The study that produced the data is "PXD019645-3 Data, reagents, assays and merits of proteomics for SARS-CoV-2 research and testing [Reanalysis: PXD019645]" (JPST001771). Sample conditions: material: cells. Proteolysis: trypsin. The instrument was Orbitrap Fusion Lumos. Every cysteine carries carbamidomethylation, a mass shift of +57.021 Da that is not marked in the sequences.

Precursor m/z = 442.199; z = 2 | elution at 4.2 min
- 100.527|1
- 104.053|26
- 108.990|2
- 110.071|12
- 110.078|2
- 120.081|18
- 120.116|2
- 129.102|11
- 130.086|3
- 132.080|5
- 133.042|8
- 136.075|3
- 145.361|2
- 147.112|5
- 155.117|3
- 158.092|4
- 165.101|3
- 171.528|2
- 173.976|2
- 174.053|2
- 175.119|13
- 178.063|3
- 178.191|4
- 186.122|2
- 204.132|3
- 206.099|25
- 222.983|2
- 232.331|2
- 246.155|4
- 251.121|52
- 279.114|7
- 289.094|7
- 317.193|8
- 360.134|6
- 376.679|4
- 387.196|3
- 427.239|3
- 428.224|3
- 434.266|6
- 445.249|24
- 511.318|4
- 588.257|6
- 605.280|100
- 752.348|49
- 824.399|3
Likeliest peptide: MFCQAAR (99%)
PTMs: only the fixed ones | Elemental formula: C36H58N12O10S2 | Calculated mass: 882.3840 Da | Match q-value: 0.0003 | Observed mass: 882.383 Da | Order not shown by the fragments: none
Explained peaks: 104.053 is M immonium | 120.081 is F immonium | 133.042 is C(cam) immonium | 158.092 is y1-NH3+ | 175.119 is y1+ | 246.155 is y2+ | 251.121 is a2+ | 279.114 is b2+ | 289.094 is internal-CQ | 317.193 is y3+ | 360.134 is internal-CQA | 376.679 is y6++ | 427.239 is y4-H2O+ | 428.224 is y4-NH3+ | 445.249 is y4+ | 588.257 is y5-NH3+ | 605.280 is y5+ | 752.348 is y6+